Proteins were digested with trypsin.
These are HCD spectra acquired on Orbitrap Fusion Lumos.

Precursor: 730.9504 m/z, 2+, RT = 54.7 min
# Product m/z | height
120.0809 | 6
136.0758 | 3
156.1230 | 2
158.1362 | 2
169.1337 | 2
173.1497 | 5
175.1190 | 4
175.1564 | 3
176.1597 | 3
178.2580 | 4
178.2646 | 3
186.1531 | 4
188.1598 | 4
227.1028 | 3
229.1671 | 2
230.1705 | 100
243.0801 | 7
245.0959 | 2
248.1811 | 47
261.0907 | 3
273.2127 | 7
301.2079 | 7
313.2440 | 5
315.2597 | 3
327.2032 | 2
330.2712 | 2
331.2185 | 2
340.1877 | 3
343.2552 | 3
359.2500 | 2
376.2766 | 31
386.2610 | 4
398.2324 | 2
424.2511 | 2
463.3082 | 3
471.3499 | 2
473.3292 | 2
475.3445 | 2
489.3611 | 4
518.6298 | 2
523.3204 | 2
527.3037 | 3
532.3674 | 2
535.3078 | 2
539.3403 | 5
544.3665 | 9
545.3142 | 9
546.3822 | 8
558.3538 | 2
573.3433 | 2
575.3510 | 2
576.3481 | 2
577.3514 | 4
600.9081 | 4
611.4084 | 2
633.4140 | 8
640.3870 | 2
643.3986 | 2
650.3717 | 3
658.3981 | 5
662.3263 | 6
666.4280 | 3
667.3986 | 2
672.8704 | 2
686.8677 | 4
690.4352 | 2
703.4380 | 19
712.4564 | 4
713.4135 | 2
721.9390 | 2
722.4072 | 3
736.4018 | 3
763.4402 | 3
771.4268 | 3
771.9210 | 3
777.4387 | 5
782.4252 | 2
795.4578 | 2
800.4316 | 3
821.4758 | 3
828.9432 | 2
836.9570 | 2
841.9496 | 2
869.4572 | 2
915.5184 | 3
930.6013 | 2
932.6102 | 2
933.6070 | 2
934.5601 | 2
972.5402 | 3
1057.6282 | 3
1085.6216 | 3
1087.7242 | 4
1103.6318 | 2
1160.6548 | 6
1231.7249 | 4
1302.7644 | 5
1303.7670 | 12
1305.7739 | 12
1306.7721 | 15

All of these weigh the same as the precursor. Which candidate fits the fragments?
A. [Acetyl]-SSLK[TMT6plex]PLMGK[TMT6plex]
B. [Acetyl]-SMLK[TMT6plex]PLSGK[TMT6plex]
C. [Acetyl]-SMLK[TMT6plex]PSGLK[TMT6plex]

[Acetyl]-SMLK[TMT6plex]PSGLK[TMT6plex], labeled C.

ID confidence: firm
Ion assignments:
230.17 cleaved tag
243.08 b2-H2O
261.09 b2
359.25 y1-NH3
376.28 y1
471.35 y2-H2O
489.36 y2
544.37 y6++
546.38 y3
600.91 y7++
633.41 y4
666.43 y8++
712.46 y5-H2O
721.94 parent-H2O++
915.52 b6
972.54 b7
1057.63 a8
1085.62 b8
1087.72 y6